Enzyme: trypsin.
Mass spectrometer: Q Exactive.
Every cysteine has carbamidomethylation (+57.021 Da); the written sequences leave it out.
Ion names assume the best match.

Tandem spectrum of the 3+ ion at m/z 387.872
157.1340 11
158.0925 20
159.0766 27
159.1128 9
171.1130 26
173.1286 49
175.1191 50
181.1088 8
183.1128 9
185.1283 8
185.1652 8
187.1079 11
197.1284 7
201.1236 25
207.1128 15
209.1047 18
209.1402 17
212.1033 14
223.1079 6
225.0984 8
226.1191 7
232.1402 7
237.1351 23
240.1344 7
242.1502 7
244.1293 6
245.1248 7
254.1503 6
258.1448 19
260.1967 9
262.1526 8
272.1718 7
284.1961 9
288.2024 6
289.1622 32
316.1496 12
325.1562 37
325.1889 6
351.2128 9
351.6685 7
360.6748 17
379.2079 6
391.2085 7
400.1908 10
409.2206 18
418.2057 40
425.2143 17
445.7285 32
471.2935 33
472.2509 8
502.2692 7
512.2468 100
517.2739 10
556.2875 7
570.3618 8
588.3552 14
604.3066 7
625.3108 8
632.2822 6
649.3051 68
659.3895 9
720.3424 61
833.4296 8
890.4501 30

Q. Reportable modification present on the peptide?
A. The answer is no.

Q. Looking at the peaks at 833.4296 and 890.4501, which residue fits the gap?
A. A difference of 57.0205 is observed; it matches glycine (G), residue mass 57.0215.

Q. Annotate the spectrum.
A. 175.1191 (y1), 262.1526 (y2), 425.2143 (y3), 512.2468 (y4), 649.3051 (y5), 325.1562 (y5 2+), 720.3424 (y6), 360.6748 (y6 2+), 833.4296 (y7), 890.4501 (y8), 445.7285 (y8 2+), 502.2692 (y9 2+), 159.0766 (b2), 158.0925 (y1-NH3), 245.1248 (y2-NH3), 632.2822 (y5-NH3), 316.1496 (y5-H2O 2+), 351.6685 (y6-H2O 2+), 254.1503 (b3-H2O), 157.1340 (internal LA-CO), 171.1130 (internal LG), 173.1286 (internal SL-CO), 181.1088 (internal AH-CO), 183.1128 (internal SL-H2O), 185.1283 (internal LA), 201.1236 (internal SL), 209.1047 (internal AH), 225.0984 (internal HS), 240.1344 (internal SLG-H2O), 242.1502 (internal GLA), 258.1448 (internal SLG), 284.1961 (internal LGL), 379.2079 (internal GLAH), 409.2206 (internal LAHS)

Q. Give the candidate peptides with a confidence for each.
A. ASLGLAHSYSR
Conf.: 99%

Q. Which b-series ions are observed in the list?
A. b2.

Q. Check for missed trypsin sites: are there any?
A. Count: 0.

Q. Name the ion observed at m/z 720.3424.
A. You are looking at y6 at m/z 720.3424, which corresponds to the last 6 residues (AHSYSR), charge 1+.